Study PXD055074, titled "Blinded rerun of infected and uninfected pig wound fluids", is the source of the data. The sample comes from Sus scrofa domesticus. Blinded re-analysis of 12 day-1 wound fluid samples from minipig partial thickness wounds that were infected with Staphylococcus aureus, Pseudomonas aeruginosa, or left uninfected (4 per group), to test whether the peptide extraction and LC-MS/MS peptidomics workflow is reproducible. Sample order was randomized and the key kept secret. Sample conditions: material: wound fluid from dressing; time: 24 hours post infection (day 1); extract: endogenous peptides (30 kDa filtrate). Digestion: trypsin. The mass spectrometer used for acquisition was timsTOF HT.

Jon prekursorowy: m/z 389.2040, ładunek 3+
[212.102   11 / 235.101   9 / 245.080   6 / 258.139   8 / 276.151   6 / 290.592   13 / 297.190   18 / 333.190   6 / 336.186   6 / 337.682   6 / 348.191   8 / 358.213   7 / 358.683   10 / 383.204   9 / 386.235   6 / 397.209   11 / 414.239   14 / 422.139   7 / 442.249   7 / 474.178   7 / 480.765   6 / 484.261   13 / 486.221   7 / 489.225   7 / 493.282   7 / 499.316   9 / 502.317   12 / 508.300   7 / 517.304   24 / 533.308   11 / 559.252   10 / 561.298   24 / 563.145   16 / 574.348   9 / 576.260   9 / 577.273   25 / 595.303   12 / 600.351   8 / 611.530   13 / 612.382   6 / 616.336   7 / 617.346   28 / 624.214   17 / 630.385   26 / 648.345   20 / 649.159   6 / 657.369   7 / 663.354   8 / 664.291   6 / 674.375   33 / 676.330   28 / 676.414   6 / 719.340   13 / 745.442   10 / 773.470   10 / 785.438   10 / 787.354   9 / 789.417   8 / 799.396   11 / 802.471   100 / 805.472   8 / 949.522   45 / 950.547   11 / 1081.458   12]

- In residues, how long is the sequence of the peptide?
  It contains 10 residues.

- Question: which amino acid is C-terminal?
  Lysine, symbol K.

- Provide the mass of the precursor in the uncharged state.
  The m/z less the proton mass (1.00728), all multiplied by 3, is 1164.590 Da.

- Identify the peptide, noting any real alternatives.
  1. TDFGKDLIEK (confidence 99%)

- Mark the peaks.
  258.139: y2-H2O, 276.151: y2, 333.190: internal-FGK, 383.204: precursor-H2O+++, 502.317: y4, 617.346: y5, 664.291: b6, 745.442: y6, 785.438: y7-NH3, 802.471: y7, 949.522: y8

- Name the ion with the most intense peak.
  Peak at m/z 802.471, assigned y7: the last 7 residues (GKDLIEK), charge 1+.

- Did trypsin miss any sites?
  Missed sites: 1, after K5.

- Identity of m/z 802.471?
  You are looking at y7 at m/z 802.471, which corresponds to the last 7 residues (GKDLIEK), charge 1+.

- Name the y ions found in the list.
  y2, y4, y5, y6, y7 and y8.